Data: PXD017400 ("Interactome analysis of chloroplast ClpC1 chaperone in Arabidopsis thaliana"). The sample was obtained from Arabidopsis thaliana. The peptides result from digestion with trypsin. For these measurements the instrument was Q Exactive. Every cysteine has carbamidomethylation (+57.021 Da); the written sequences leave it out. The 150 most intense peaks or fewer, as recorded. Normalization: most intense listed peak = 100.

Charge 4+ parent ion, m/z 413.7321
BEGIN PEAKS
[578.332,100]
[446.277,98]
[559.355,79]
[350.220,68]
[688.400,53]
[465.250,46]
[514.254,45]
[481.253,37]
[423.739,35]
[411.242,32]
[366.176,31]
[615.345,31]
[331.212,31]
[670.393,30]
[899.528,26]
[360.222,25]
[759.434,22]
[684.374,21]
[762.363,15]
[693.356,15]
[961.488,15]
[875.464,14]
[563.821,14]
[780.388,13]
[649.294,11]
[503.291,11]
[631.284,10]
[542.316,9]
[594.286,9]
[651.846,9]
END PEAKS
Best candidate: IVHIDIDSAEIGKNK
Probability correct: 99%
Modified residues: none
Calculated monoisotopic mass: 1650.8941 Da
Error: +3.1 ppm
Matched intensity: 67%
Bonds covered: 8 of 14
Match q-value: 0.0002
Observed mass: 1650.899 Da
Order taken from the database: I1-H3, I4-D5, G12-K15
Fragment annotation: 578.33 (b5) | 446.28 (y4) | 559.36 (y5) | 350.22 (b3) | 688.40 (y6) | 465.25 (internal VHID) | 481.25 (y9 2+) | 423.74 (y8 2+) | 366.18 (internal HID) | 670.39 (y6-H2O) | 759.43 (y7) | 961.49 (y9) | 875.46 (b8-H2O) | 651.85 (y12 2+)